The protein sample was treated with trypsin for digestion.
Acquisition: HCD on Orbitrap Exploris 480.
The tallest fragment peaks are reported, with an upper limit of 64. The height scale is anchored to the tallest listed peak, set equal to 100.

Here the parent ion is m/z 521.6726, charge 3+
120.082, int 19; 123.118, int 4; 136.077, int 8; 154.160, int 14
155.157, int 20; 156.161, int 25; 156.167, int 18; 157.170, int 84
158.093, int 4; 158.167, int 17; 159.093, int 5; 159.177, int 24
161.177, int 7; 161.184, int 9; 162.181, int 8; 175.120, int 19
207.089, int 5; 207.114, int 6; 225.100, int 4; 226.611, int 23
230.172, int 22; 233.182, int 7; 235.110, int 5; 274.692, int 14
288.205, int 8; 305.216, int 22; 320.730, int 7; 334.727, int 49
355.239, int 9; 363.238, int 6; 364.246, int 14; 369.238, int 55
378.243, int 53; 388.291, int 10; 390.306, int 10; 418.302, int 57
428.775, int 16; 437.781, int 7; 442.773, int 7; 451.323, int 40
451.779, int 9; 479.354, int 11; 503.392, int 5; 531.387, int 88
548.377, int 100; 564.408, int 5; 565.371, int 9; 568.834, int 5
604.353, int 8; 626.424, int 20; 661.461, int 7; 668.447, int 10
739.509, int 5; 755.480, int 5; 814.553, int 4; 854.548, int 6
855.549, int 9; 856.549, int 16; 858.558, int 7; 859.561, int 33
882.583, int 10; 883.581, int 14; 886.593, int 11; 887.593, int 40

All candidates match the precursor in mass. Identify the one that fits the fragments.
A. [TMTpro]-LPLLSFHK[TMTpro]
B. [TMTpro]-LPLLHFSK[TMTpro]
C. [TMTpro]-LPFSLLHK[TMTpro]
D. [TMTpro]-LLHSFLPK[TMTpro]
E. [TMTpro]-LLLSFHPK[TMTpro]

D, namely [TMTpro]-LLHSFLPK[TMTpro].

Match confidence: near certain
Peaks accounted for: 451.323 = y1; 548.377 = y2; 274.692 = y2^2+; 661.461 = y3; 418.302 = b1; 531.387 = b2; 668.447 = b3; 334.727 = b3^2+; 755.480 = b4; 378.243 = b4^2+; 451.779 = b5^2+; 369.238 = b4-18^2+; 442.773 = b5-18^2+; 390.306 = a1; 503.392 = a2; 207.089 = internal-HS-18; 207.114 = internal-SF-28; 225.100 = internal-HS; 235.110 = internal-SF; 120.082 = Imm-F; 305.216 = whole tag